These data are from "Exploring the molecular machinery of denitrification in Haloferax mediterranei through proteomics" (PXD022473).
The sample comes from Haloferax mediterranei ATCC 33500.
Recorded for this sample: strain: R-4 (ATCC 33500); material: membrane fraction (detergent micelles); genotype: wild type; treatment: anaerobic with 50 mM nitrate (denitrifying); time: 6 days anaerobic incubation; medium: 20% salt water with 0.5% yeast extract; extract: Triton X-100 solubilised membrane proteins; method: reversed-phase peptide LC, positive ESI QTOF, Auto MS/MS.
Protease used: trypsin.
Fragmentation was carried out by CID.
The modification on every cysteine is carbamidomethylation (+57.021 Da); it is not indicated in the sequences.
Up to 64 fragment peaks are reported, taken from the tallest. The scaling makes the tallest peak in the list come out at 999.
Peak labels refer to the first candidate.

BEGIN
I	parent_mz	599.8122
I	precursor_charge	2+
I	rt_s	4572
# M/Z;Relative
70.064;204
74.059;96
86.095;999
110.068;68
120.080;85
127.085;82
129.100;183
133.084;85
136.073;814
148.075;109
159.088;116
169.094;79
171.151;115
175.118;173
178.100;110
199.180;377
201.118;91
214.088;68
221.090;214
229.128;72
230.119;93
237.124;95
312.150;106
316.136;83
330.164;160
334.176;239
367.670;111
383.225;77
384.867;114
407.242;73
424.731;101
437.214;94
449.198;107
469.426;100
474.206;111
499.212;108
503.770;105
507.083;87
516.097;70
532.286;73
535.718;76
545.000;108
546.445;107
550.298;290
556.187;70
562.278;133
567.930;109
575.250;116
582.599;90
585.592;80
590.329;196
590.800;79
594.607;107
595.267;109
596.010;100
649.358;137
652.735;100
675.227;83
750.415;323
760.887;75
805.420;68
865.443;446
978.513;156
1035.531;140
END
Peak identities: y1 +R (175.118) | y3 +FD (437.214) | y4 +I (550.298) | y5 +V (649.358) | y6 +T (750.415) | y7 +D (865.443) | y8 +L (978.513) | y9 +G (1035.531) | b2 +YG (221.090) | b3 +L (334.176) | b4 +D (449.198) | y4-18 (532.286) | prec-18^2 (590.800) | int(LDT) (330.164) | T immonium (74.059) | L/I immonium (86.095) | F immonium (120.080) | Y immonium (136.073)
What it could be:
  YGLDTVIFDR - high, 99%
Elemental formula: C55H83N13O17; Precursor mass error: +5.7 ppm; Explained intensity: 48%; Cleavages seen: 8 of 9; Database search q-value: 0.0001; Protein match: NAD(P)/FAD-dependent oxidoreductase (trxB5, I3R4S5); Location: 38-47